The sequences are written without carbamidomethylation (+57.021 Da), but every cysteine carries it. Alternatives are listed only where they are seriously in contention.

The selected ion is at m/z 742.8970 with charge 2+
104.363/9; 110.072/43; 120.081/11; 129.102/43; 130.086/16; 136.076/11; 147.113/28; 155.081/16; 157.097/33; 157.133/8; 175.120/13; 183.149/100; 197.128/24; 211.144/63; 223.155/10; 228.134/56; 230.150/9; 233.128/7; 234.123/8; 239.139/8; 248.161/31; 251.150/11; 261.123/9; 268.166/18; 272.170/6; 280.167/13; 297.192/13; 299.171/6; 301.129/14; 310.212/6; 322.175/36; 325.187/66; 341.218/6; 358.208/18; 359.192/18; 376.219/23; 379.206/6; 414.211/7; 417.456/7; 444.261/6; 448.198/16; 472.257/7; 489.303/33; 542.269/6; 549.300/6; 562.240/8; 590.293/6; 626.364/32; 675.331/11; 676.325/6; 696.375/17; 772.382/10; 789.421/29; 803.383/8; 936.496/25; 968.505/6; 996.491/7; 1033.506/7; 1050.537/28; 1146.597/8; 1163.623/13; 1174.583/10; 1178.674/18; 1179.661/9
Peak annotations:
| m/z | ion |
|---|---|
| 147.113 | y1 |
| 248.161 | y2 |
| 376.219 | y3 |
| 489.303 | y4 |
| 626.364 | y5 |
| 789.421 | y6 |
| 936.496 | y7 |
| 1050.537 | y8 |
| 1163.623 | y9 |
| 322.175 | b3 |
| 549.300 | b5 |
| 696.375 | b6 |
| 996.491 | b8 |
| 129.102 | y1-H2O |
| 130.086 | y1-NH3 |
| 230.150 | y2-H2O |
| 358.208 | y3-H2O |
| 359.192 | y3-NH3 |
| 1033.506 | y8-NH3 |
| 1146.597 | y9-NH3 |
| 197.128 | a2 |
| 968.505 | a8 |
| 183.149 | internal-LP-CO |
| 211.144 | internal-LP |
| 223.155 | internal-HI-CO |
| 228.134 | internal-LN |
| 251.150 | internal-HI |
| 301.129 | internal-YH |
| 325.187 | internal-PLN |
| 379.206 | internal-HIQ |
| 414.211 | internal-YHI |
| 448.198 | internal-FYH |
| 472.257 | internal-PLNF |
| 542.269 | internal-YHIQ |
| 562.240 | internal-NFYH |
| 772.382 | internal-PLNFYH |
| 110.072 | imm H |
| 120.081 | imm F |
| 136.076 | imm Y |
Top hit: [Gln->pyro-Glu]-QLPLNFYHIQTK
Match probability: 99%
Calculated monoisotopic mass: 1483.7823 Da; Cleavages seen: 9 of 11; Source protein: Proline--tRNA ligase (proS, Q7WFN9); Protein positions: 127-138; Taxon: Bordetella bronchiseptica; Order not shown by the fragments: Q1-P3

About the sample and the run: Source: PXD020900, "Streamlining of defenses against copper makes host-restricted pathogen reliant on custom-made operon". The analysed material came from Bordetella bronchiseptica. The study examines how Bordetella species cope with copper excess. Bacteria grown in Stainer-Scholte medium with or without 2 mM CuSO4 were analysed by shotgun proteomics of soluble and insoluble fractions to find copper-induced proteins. Sample conditions: material: cells; medium: Stainer-Scholte medium. Proteolysis: trypsin. Instrument of acquisition: Q Exactive.